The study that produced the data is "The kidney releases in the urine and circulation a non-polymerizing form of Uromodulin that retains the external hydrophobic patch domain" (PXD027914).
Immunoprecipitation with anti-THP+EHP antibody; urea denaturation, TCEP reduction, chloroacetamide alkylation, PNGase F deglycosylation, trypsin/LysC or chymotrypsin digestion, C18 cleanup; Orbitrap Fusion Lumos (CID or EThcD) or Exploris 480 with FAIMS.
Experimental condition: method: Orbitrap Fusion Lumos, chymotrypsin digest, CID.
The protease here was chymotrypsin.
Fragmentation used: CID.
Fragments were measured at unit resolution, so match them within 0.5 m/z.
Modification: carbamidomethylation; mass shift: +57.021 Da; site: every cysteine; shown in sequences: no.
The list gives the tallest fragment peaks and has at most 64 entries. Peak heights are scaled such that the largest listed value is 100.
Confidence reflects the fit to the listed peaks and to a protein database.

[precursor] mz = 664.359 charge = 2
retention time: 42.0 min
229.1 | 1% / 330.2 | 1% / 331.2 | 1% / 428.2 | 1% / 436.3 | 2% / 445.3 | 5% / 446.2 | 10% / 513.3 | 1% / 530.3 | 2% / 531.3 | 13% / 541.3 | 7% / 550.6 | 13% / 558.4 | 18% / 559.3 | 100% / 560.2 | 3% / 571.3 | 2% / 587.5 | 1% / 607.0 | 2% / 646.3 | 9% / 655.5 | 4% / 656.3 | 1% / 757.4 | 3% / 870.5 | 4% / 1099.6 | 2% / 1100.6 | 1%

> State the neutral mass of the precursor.
It comes to 1326.703 Da, via (m/z − 1.00728) × 2.

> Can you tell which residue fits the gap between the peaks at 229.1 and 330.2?
The two peaks differ by 101.1; this matches threonine (T), residue mass 101.0.

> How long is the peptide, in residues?
Its length is 12 residues.

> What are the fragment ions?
{"757.4": "y7+", "870.5": "y8+", "550.6": "y10++", "607.0": "y11++", "229.1": "b2+", "330.2": "b3+", "541.3": "y10-H2O++"}

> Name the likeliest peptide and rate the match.
DLTKITKTSSSF
How sure: 99%

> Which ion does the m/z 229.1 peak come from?
m/z 229.1: b2+, the first 2 residues (DL), charge 1+.

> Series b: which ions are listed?
b2 and b3.

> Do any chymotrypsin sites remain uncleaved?
Cleavage was missed after L2, for a total of 1.